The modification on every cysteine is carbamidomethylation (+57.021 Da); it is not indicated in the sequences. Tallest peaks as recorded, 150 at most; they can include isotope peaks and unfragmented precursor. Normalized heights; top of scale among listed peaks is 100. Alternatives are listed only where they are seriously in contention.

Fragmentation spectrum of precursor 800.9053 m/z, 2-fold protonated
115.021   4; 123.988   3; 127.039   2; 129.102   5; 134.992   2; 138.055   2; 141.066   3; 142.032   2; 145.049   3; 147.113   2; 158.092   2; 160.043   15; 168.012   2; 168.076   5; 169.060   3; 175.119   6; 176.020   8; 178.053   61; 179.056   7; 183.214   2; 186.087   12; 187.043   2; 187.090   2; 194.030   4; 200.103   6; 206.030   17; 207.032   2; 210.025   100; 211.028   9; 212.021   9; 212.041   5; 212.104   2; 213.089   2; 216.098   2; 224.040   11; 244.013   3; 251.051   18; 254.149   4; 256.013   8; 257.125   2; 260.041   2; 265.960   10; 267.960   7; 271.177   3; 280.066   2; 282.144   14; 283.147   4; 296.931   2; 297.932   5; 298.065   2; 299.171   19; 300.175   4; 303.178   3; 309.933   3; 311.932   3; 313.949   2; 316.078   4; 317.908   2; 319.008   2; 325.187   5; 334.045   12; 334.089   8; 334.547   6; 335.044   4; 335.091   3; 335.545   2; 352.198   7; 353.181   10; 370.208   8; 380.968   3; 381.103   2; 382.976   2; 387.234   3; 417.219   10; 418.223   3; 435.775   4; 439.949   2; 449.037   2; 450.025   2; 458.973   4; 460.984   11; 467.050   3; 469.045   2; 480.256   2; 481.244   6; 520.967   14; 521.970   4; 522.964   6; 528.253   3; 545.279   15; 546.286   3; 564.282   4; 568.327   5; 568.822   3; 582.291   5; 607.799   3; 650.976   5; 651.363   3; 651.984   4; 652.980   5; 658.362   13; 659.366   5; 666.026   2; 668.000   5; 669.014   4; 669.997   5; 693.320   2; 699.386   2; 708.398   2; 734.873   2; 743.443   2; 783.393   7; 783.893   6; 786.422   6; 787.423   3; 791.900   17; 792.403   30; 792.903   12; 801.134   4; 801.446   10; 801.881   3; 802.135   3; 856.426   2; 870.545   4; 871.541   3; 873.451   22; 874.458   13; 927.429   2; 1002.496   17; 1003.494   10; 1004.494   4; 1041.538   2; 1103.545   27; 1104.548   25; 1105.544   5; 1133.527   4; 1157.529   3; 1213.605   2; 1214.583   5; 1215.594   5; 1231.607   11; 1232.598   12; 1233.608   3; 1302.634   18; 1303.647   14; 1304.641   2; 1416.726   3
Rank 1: QGLAQTESQIQNQR
Confidence: high
Modifications: none
Calculated monoisotopic mass: 1599.7965 Da
Precursor mass error: -0.3 ppm
Matched intensity: 41%
From protein: GH11711p (CG17093, Q9VKT1)
Residues: 238-251
Organism: Drosophila melanogaster
Order not fixed by the main ion series: Q1-G2
Identified fragments:
158.092 → a2
168.076 → b2-H2O
169.060 → b2-NH3
175.119 → y1
186.087 → b2
187.090 → b2 iso1
271.177 → a3
282.144 → b3-NH3
283.147 → b3-NH3 iso1
299.171 → b3
300.175 → b3 iso1
303.178 → y2
352.198 → b4-H2O
353.181 → b4-NH3
370.208 → b4
417.219 → y3
418.223 → y3 iso1
480.256 → b5-H2O
481.244 → b5-NH3
528.253 → y4-NH3
545.279 → y4
546.286 → y4 iso1
582.291 → b6-NH3
658.362 → y5
659.366 → y5 iso1
786.422 → y6
787.423 → y6 iso1
791.900 → precursor-H2O(2+)
792.403 → precursor-H2O(2+) iso1
792.903 → precursor-H2O(2+) iso2
856.426 → y7-NH3
873.451 → y7
874.458 → y7 iso1
1002.496 → y8
1003.494 → y8 iso1
1004.494 → y8 iso2
1103.545 → y9
1104.548 → y9 iso1
1105.544 → y9 iso2
1214.583 → y10-NH3
1215.594 → y10-NH3 iso1
1231.607 → y10
1302.634 → y11
1303.647 → y11 iso1
1304.641 → y11 iso2

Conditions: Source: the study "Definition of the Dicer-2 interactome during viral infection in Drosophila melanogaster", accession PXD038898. Taxon: Drosophila melanogaster. Sample conditions: material: whole adult flies; extract: anti-GFP immunoprecipitate. The proteins were cleaved with trypsin. Acquisition was done on Q Exactive.